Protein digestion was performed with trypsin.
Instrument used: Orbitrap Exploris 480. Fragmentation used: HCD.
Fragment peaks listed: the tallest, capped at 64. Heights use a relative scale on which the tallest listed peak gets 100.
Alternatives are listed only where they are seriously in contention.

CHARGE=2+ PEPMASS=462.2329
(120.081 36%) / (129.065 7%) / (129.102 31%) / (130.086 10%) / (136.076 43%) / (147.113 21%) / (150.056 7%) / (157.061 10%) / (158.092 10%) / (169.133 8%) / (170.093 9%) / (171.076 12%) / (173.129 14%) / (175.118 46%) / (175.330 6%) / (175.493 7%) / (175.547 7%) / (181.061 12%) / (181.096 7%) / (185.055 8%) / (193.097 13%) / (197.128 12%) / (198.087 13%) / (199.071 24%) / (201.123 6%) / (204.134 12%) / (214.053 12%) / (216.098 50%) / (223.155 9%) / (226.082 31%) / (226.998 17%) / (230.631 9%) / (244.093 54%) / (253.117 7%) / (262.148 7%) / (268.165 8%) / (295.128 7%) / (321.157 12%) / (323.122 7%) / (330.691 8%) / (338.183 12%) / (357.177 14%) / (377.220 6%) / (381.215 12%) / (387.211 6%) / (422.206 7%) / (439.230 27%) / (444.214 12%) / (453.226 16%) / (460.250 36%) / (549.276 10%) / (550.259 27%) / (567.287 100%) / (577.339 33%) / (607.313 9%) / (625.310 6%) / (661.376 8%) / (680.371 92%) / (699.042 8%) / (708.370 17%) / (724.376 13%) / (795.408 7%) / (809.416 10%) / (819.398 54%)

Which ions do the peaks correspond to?
y1+ 175.118 | y2+ 338.183 | y3+ 439.230 | y5+ 567.287 | y6+ 680.371 | y7+ 795.408 | b2+ 244.093 | b3+ 357.177 | y1-NH3+ 158.092 | y2-NH3+ 321.157 | y3-NH3+ 422.206 | y5-H2O+ 549.276 | y5-NH3+ 550.259 | b2-H2O+ 226.082 | a2+ 216.098 | p-H2O++ 453.226 | internal AG 129.065 | imm(Y) 136.076

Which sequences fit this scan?
QDLAGTYR
Chance of being right: 99%